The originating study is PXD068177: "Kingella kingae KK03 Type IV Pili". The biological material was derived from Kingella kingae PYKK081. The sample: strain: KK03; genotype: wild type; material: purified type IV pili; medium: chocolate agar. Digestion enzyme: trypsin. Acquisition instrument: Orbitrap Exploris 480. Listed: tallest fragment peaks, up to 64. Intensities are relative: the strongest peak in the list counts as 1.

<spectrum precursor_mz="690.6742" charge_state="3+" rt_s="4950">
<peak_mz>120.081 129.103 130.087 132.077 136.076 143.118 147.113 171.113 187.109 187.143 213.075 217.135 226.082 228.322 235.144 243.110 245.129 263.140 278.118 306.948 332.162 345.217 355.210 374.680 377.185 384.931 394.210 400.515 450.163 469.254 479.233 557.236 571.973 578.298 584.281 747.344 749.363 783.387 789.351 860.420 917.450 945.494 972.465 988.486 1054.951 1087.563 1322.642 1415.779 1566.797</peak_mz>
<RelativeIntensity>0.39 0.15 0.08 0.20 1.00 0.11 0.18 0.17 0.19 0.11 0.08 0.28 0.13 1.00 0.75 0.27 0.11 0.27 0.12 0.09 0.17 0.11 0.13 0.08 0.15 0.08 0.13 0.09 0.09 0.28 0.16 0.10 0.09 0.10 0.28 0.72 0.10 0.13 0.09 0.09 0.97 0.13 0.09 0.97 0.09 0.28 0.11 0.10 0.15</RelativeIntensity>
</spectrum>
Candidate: VYNQPFSFVAGIYDNHAK
Estimated confidence: very strong
Modified residues: none
Precursor error: +0.0 ppm
Explained intensity: 67%
Protein match: Factor H binding protein-like C-terminal domain-containing protein (NCTC10529_01327, A0AAX2J5H2)
Assigned peaks: 147.113 (y1); 355.210 (y3); 469.254 (y4); 584.281 (y5); 747.344 (y6); 917.450 (y8); 988.486 (y9); 1087.563 (y10); 783.387 (y14++); 263.140 (b2); 377.185 (b3); 749.363 (b6); 129.103 (y1-H2O); 130.087 (y1-NH3); 245.129 (b2-H2O); 235.144 (a2); 143.118 (int(VA-CO)); 171.113 (int(VA)); 243.110 (int(NQ)); 332.162 (int(PFS)); 479.233 (int(PFSF)); 578.298 (int(PFSFV)); 120.081 (immonium F); 136.076 (immonium Y)